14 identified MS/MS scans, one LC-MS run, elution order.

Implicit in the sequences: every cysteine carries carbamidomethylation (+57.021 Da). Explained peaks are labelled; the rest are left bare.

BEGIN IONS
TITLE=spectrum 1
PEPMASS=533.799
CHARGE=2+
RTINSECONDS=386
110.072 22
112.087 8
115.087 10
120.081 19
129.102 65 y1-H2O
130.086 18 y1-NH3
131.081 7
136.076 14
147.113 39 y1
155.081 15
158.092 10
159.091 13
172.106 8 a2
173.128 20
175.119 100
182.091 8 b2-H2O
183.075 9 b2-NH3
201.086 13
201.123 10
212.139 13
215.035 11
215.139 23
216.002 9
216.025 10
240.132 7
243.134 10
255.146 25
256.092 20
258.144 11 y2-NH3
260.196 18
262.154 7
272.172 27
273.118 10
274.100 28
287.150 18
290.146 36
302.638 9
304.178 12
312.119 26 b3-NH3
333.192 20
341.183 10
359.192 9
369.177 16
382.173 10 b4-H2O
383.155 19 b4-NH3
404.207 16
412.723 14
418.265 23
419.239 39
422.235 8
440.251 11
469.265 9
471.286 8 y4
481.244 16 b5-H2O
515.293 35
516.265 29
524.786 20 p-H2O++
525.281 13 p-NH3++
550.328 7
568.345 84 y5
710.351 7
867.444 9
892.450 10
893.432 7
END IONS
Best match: QAEAVPPVQK 0.90

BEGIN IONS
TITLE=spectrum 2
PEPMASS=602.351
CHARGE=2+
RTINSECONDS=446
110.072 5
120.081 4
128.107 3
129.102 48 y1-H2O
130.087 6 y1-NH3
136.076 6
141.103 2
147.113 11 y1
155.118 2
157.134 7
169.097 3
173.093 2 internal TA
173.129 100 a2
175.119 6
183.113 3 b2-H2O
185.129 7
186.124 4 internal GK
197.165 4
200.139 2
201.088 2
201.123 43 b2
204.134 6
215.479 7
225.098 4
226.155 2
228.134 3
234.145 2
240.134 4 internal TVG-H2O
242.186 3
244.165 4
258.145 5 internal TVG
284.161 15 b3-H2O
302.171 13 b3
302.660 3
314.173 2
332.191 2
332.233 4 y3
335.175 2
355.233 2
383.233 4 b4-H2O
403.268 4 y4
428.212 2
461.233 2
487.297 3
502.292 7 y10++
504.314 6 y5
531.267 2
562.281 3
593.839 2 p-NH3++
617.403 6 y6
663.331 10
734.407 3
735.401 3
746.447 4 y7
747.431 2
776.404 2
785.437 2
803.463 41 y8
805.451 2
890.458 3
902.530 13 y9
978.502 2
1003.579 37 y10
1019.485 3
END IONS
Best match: TVTVGELTAGKK 0.98

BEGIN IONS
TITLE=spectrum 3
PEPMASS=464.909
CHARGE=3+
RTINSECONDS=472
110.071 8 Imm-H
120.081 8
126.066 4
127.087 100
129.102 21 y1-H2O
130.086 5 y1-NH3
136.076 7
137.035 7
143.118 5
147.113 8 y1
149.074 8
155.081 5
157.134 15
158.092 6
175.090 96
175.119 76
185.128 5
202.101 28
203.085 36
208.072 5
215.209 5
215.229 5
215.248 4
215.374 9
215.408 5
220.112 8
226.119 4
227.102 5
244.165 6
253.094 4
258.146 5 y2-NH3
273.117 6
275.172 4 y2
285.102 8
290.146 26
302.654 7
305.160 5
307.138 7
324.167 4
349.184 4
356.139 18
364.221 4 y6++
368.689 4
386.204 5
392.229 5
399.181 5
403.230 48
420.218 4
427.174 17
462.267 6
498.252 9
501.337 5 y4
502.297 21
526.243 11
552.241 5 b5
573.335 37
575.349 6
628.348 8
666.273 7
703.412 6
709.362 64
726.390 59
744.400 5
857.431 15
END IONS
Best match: IDHDANPEIIQK 0.90
Another precursor seems to contribute: AM(ox)HAVIDR, charge 2, m/z 464.74; its peaks: 175.119 y1; 290.146 y2; 356.139 b3; 403.230 y3; 427.174 b4; 502.297 y4; 526.243 b5; 573.335 y5; 857.431 y7

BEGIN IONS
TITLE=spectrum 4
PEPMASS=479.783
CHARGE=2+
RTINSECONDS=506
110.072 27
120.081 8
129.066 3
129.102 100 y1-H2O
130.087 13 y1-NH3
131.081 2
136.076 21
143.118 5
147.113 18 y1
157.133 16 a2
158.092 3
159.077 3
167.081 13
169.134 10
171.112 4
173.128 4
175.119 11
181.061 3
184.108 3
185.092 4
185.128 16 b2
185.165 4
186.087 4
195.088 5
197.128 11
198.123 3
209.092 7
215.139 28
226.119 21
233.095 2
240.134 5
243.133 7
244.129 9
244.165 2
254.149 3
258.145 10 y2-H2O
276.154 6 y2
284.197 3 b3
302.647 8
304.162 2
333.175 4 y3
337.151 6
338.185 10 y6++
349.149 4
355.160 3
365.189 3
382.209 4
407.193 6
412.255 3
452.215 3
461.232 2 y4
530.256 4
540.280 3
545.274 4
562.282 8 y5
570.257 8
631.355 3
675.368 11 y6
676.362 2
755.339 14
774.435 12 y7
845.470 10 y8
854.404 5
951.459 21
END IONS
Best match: IAVLTQGEK 0.99
Another precursor seems to contribute: LEDKPVGQYMEK, charge 3, m/z 479.58; its peaks: 243.133 b2; 407.193 y3; 570.257 y4; 755.339 y6; 854.404 y7; 951.459 y8

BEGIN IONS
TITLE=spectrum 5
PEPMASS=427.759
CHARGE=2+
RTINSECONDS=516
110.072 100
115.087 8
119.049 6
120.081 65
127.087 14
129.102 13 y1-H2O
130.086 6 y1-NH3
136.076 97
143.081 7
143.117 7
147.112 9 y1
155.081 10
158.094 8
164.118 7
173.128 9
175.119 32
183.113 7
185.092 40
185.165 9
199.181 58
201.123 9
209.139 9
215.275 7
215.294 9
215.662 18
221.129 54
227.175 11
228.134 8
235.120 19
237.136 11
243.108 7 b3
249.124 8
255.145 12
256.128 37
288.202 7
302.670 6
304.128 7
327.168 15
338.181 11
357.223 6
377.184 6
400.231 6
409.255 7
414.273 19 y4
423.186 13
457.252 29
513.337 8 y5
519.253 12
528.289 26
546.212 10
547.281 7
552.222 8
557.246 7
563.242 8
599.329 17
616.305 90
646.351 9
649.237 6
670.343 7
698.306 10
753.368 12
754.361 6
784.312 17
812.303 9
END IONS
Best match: AGNVVPGIK 0.90

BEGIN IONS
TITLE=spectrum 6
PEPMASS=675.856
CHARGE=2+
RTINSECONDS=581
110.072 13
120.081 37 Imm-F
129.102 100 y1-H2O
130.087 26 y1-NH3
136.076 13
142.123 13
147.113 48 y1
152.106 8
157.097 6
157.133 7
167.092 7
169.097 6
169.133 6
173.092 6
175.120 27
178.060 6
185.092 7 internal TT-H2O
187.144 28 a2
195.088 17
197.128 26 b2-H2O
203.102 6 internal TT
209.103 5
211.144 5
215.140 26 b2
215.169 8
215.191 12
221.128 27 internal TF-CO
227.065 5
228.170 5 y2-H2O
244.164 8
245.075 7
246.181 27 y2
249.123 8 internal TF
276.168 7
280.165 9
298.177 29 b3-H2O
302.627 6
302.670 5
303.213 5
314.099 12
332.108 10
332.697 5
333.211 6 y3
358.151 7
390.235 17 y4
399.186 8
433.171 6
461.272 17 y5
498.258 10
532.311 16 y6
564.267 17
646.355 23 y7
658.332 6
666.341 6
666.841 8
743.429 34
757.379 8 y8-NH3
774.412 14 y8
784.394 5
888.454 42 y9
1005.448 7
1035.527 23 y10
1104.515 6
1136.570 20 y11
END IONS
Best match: LTTFNQNAAGSVK 0.99

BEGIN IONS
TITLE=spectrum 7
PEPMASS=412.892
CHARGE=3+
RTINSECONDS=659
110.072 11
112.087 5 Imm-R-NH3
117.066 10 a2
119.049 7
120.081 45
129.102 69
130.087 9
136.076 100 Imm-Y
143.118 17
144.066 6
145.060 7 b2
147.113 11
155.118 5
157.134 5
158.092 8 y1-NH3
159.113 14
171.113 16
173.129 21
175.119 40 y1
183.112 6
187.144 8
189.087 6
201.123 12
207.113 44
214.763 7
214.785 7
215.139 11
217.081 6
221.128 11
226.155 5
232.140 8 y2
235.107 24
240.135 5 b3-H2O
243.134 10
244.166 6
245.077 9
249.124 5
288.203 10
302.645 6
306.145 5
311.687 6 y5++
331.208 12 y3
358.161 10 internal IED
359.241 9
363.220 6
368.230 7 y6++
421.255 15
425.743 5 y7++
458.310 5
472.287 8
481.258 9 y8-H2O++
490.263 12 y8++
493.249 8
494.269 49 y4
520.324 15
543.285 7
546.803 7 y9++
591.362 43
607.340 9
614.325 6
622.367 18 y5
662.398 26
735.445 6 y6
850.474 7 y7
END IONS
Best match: GSIEDIKYVGR 0.99

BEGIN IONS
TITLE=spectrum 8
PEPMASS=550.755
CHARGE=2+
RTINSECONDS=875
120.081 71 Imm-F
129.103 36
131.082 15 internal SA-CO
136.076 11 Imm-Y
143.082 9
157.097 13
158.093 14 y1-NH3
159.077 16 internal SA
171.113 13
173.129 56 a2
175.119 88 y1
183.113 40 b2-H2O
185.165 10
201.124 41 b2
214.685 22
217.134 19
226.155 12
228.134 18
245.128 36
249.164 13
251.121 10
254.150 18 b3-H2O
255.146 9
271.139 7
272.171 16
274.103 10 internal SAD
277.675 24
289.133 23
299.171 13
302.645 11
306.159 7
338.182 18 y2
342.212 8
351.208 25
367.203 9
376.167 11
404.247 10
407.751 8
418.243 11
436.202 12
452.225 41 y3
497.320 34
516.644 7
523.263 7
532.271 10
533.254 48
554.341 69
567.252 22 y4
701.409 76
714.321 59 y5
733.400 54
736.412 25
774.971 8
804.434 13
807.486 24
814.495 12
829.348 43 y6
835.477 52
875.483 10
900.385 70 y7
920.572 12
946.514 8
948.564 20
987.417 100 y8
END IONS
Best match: ISADFDNYR 0.99

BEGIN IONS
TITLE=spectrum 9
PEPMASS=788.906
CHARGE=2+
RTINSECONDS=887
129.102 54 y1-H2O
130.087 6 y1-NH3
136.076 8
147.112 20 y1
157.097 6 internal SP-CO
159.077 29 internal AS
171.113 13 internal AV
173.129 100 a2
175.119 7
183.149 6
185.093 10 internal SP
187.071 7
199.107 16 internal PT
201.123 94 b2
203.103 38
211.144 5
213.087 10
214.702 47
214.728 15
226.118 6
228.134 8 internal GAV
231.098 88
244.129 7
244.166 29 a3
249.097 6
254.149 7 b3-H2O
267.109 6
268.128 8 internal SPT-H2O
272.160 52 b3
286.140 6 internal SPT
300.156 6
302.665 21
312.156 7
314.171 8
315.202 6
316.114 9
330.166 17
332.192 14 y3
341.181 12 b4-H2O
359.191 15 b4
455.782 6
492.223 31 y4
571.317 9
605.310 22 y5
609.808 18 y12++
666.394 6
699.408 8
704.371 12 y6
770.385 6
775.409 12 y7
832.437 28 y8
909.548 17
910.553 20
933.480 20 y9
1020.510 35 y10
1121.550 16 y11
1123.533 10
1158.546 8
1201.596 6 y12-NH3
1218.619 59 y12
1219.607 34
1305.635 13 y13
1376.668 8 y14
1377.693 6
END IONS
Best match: SIASPTSTGAVLCGQK 0.99
Another precursor seems to contribute: TEVYDKKPDVFEPLKAGQAPK, charge 3, m/z 787.42; its peaks: 231.098 b2; 315.202 y3; 330.166 b3; 571.317 y6; 699.408 y7; 909.548 y9

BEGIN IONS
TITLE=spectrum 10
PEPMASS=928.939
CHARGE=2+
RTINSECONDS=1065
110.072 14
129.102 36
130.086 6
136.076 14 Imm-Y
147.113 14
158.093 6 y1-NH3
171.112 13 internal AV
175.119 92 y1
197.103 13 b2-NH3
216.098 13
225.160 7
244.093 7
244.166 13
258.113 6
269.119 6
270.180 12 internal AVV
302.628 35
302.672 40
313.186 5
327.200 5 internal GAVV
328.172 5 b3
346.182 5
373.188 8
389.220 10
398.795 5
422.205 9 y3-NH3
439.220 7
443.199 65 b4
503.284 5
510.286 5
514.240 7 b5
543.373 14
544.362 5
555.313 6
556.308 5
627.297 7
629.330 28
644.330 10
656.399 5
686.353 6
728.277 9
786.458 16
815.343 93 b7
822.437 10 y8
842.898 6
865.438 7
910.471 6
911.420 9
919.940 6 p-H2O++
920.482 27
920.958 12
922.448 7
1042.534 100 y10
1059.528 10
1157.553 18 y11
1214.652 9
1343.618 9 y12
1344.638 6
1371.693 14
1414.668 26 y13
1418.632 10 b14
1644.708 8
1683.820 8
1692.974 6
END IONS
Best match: GRNDAWDGYGGAVVYTR 0.99

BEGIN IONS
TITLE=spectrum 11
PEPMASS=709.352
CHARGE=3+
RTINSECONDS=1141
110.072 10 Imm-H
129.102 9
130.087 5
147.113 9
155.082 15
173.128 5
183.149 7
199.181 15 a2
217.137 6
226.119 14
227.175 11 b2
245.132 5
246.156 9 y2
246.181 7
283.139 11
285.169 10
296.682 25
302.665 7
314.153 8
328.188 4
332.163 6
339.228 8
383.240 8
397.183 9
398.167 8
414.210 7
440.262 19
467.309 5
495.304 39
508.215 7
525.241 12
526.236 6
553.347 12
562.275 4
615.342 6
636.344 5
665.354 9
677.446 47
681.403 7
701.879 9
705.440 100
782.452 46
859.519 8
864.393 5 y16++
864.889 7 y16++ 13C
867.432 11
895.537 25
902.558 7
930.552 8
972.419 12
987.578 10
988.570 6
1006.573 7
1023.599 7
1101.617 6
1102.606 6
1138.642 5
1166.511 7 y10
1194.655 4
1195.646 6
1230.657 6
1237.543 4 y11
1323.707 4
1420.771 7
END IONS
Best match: ILATPGAHQAPCCFDALGAR 0.90
Another precursor seems to contribute: AGRPIPIPGAGNQITQLGHVK, charge 3, m/z 708.74; its peaks: 147.113 y1; 246.181 y2; 285.169 b3; 383.240 y3; 440.262 y4; 495.304 b5; 553.347 y5; 681.403 y6; 705.440 b7; 782.452 y7; 859.519 b9; 895.537 y8; 930.552 b10; 987.578 b11; 1023.599 y9; 1101.617 b12; 1194.655 y11

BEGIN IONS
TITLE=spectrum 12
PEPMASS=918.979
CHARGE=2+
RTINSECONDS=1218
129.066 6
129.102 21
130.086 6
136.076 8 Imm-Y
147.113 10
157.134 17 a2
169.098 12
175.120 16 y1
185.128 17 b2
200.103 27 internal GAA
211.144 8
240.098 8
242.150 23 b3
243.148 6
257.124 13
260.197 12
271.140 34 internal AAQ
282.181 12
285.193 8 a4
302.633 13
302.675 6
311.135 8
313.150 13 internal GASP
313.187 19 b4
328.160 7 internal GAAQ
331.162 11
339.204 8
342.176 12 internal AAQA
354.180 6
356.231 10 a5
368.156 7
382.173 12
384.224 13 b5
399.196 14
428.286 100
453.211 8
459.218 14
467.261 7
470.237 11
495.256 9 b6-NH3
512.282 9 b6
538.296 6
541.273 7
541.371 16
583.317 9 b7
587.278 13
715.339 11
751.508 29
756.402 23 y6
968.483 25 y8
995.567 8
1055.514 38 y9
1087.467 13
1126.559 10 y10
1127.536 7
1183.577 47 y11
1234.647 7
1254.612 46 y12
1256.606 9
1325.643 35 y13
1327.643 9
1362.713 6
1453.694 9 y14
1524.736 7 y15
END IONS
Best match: AIGAAQAAGASPDAYYALR 0.90

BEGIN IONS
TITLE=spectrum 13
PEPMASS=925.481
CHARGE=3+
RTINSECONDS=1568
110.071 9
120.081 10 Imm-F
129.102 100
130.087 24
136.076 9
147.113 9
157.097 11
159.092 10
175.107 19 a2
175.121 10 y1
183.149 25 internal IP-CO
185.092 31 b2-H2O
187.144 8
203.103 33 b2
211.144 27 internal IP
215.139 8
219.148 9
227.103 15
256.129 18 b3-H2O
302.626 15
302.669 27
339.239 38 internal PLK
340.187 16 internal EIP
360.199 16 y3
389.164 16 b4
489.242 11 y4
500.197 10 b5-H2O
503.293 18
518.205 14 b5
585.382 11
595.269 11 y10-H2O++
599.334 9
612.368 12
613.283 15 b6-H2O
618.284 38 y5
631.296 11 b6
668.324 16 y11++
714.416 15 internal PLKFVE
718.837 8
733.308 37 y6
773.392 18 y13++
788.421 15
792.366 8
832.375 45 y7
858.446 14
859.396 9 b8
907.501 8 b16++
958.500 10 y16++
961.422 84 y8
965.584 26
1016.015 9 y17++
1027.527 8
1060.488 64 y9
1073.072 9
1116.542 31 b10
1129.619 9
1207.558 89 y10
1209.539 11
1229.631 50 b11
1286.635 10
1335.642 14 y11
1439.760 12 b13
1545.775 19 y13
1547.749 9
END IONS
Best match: TTADELLDKEIPLKFVEVDEEQGR 0.99

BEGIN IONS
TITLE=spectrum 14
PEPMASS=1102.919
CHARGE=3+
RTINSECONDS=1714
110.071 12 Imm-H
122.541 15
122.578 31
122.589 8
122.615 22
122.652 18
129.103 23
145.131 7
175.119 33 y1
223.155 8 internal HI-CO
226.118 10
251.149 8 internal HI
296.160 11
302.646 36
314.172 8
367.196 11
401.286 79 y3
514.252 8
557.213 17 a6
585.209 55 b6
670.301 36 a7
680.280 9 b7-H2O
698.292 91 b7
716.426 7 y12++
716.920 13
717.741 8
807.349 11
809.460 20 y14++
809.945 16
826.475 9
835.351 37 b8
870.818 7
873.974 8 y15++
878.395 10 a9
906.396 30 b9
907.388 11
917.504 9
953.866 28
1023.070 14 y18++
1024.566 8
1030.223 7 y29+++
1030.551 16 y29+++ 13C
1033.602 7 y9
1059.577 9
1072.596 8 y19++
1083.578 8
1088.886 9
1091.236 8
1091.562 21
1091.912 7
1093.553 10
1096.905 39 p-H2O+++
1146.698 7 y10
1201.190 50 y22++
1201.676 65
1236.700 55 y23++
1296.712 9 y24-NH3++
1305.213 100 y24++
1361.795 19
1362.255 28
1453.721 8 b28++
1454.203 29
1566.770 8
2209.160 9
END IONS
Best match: MSGGDHIHAGTVVGKLEGEREITLGFVDLLR 0.90

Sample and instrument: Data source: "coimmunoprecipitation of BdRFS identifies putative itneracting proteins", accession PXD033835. Sample: Brachypodium distachyon. Recorded for this sample: material: leaf; health: healthy; extract: co-immunoprecipitation eluate, in-gel trypsin digest. The proteins underwent trypsin digestion. Recorded with HCD fragmentation (instrument: Q Exactive HF).